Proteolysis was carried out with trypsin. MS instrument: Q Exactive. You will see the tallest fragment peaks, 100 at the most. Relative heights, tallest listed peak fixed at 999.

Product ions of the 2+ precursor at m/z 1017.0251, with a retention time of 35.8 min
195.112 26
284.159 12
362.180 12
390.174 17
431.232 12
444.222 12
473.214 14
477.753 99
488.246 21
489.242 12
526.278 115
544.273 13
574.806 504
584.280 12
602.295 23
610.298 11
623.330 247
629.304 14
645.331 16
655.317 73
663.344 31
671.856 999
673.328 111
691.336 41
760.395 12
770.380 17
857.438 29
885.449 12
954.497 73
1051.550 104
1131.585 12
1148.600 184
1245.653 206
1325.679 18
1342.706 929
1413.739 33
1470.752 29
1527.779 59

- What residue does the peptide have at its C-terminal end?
  That is arginine (R).

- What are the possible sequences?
  TTVGFGGAPPPPPPSIEQQR (confident)

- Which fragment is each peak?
  y12^2	671.856
y12	1342.706
y10^2	574.806
y11^2	623.330
y11	1245.653
y10	1148.600
b8-H2O	673.328
y9	1051.550
y8	954.497
y15	1527.779
b8	691.336
y13	1413.739
y12-NH3^2	663.344
y7	857.438
y14	1470.752
internal PP	195.112
b7-H2O	602.295
b5-H2O	488.246
y12-NH3	1325.679
b9-H2O	770.380
y3	431.232
b3-H2O	284.159
y10-NH3	1131.585
y6	760.395
b10	885.449